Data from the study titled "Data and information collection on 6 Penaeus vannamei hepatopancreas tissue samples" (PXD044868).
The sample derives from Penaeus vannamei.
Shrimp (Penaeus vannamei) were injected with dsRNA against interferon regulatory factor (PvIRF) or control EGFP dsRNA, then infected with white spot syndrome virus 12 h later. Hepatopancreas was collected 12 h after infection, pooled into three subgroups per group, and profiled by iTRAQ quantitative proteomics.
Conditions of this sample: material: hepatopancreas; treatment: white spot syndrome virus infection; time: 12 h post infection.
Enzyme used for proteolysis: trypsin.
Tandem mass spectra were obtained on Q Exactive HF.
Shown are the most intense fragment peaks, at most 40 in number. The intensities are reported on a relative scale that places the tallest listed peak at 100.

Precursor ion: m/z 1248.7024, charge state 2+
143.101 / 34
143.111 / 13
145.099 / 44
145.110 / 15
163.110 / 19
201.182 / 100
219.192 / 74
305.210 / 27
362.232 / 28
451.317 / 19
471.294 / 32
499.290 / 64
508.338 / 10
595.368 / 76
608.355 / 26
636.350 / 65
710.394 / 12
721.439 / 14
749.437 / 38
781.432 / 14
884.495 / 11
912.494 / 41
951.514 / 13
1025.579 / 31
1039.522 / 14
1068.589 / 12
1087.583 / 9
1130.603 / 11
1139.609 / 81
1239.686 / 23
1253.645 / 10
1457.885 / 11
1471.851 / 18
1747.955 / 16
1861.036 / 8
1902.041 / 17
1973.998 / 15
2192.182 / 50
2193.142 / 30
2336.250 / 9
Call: [+304.2054]-GHHLYIK[+304.2054]EEADSGK[+304.2054]
Certainty: high, 99%
Chemical formula: C90[13C]21H178N29[15N]3O32; Mass error: +0.1 ppm; Bonds covered: 12 of 13; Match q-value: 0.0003; Protein: Transmembrane emp24 domain-containing protein (C7M84_005609, A0A3R7M9P9); Observed mass: 2495.390 Da
Identified fragments: y3 = 595.368, b3 = 636.350, b2 = 499.290, b5 = 912.494, b4 = 749.437, a2 = 471.294, b6 = 1025.579, b1 = 362.232, tag ion = 305.210, a3 = 608.355, precursor-H2O++ = 1239.686, y1 = 451.317, b11 = 1902.041, y10 = 1747.955, y7 = 1039.522, a4 = 721.439, y5 = 781.432, b11++ = 951.514, y4 = 710.394, b7 = 1457.885, a5 = 884.495, y2 = 508.338, y11 = 1861.036